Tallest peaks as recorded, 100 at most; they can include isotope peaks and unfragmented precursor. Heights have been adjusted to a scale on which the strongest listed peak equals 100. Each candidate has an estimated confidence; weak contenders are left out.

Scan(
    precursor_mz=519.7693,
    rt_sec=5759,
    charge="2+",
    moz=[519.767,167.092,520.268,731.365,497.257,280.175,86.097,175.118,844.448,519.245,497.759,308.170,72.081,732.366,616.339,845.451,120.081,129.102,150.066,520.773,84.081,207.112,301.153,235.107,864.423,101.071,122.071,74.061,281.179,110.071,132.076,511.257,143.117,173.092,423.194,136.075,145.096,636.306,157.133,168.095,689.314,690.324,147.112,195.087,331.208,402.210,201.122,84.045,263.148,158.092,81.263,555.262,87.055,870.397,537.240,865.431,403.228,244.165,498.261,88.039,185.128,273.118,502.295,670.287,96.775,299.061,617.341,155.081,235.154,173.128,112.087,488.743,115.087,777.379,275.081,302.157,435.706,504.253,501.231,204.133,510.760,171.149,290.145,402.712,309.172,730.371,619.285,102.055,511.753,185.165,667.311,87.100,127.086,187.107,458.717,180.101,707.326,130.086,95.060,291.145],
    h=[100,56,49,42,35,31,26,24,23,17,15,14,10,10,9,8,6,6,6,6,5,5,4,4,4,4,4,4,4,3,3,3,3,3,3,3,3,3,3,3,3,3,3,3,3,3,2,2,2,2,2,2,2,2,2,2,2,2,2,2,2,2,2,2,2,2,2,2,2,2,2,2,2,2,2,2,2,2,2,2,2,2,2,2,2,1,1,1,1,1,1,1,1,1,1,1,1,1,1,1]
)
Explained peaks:
- 175.12: y1 +R
- 290.15: y2 +D
- 403.23: y3 +L
- 502.30: y4 +V
- 616.34: y5 +N
- 731.37: y6 +D
- 844.45: y7 +I
- 308.17: b2 +H(cam)I
- 423.19: b3 +D
- 537.24: b4 +N
- 636.31: b5 +V
- 864.42: b7 +LD
- 158.09: y1-NH3
- 273.12: y2-NH3
- 619.29: b5-NH3
- 167.09: a1
- 280.18: a2
- 510.76: precursor-H2O^2+
- 511.26: precursor-NH3^2+
- 519.77: precursor^2+
- 72.08: immonium V
- 86.10: immonium L/I
- 87.06: immonium N
- 88.04: immonium D
- 110.07: immonium H
- 112.09: immonium R-NH3
- 87.10: immonium L/I isotope
- 168.10: a1 isotope
- 281.18: a2 isotope
- 309.17: b2 isotope
- 511.75: precursor-NH3^2+ isotope
- 520.27: precursor^2+ isotope
- 520.77: precursor^2+ 2nd isotope
- 617.34: y5 isotope
- 732.37: y6 isotope
- 845.45: y7 isotope
- 865.43: b7 isotope
Match: H(cam)IDNVLDR
Certainty: 0.50
Lower-ranked matches: (cam)-HIDNVLDR (confidence 0.35)

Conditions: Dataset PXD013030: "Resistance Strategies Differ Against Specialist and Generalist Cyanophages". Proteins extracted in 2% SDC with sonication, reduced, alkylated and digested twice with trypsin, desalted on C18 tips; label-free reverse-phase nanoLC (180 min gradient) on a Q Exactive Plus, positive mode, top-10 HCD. Protease for the digest: trypsin. Fragmentation was carried out by HCD.